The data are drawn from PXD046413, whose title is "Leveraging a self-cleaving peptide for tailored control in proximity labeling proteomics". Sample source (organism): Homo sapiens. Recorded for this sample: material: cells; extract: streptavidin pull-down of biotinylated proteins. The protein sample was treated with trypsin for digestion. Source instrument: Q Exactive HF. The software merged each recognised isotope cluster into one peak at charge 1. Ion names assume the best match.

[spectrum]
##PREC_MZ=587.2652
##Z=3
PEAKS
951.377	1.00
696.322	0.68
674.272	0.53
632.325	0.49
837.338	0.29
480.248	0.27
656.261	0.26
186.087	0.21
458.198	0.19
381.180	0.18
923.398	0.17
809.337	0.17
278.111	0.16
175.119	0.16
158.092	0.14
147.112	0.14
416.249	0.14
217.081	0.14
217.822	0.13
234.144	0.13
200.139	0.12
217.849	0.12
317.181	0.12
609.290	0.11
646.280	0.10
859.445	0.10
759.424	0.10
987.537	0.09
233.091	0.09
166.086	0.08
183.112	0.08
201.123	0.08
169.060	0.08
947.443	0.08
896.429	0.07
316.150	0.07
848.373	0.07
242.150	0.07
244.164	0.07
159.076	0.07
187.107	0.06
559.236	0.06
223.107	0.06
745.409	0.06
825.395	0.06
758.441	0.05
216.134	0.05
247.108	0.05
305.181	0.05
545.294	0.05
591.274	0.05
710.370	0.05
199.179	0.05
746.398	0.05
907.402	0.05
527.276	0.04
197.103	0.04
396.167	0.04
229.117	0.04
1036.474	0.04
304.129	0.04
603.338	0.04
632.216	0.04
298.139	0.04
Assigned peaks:
y(1)+: 147.112
y(2)+: 234.144
y(3)+: 381.180
y(4)+: 480.248
y(5)+: 609.290
y(6)+: 696.322
b(4)+: 458.198
b(6)+: 674.272
b(7)+: 837.338
b(8)+: 951.377
y(2)-H2O+: 216.134
y(3)-CH4SO+: 317.181
y(4)-CH4SO+: 416.249
y(5)-CH4SO+: 545.294
y(5)-H2O+: 591.274
y(6)-CH4SO+: 632.325
y(7)-CH4SO+: 745.409
y(8)-CH4SO+: 859.445
b(2)-NH3+: 197.103
b(6)-H2O+: 656.261
a(6)+: 646.280
a(7)+: 809.337
int(IS-H2O): 183.112
int(IS): 201.123
int(ES): 217.081
int(EV): 229.117
int(YN): 278.111
int(SEV-H2O): 298.139
int(SEV): 316.150
Best match: GREDESYNISEVM[Oxidation]SK
Est. probability: 0.99
Formula: C71H114N20O30S
Calculated mass: 1758.7730 Da
Precursor mass error: +0.4 ppm
Explained intensity: 68%
Bond coverage: 10 of 14
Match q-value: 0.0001
From protein: Lymphoid-specific helicase (HELLS, Q9NRZ9)
Location: 130-144
Protein's organism: Homo sapiens
Order not fixed by the main ion series: G1-D4, E5-S6